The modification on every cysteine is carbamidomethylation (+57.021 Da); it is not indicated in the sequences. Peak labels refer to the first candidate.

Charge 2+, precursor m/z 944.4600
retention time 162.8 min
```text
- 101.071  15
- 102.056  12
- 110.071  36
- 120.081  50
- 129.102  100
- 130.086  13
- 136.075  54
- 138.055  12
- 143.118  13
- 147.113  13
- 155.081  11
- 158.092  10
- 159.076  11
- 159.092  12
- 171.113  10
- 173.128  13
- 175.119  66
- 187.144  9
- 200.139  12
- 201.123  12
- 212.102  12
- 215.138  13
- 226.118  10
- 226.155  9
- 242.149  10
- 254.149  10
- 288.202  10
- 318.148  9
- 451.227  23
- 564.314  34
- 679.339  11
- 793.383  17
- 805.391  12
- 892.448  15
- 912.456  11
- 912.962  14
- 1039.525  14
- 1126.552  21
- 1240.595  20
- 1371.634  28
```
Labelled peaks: 175.119 y1 | 120.081 Imm-F | 564.314 y4 | 1371.634 y11 | 451.227 y3 | 1126.552 y9 | 1240.595 y10 | 793.383 y6 | 892.448 y7 | 1039.525 y8 | 912.962 precursor-CH4SO^2+ M+1 | 143.118 internal GI-CO | 102.056 Imm-E | 200.139 b2 | 679.339 y5 | 912.456 precursor-CH4SO^2+ | 171.113 internal GI | 158.092 y1-NH3 | 318.148 internal M[Oxidation]GI
Best match: KAM[Oxidation]GIMNSFVNDIFER
Assignment confidence: 0.90
Alternative assignments: KAMGIM[Oxidation]NSFVNDIFER [0.05]
The fragments leave the site open.
Chemical formula: C82H130N22O25S2
Calculated monoisotopic mass: 1886.9019 Da
Error: +1.9 ppm
Share of listed intensity explained: 50%
Cleavages seen: 11 of 15
Neutral mass: 1886.905 Da
Order not shown by the fragments: K1-A2, M3-I5, F14-E15

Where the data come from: Sample: Homo sapiens. Sample conditions: material: peripheral blood mononuclear cells; treatment: inflammatory stimulation plus dexamethasone; extract: nuclear proteins; method: Q Exactive LC-MS/MS. Fragmentation mode: HCD.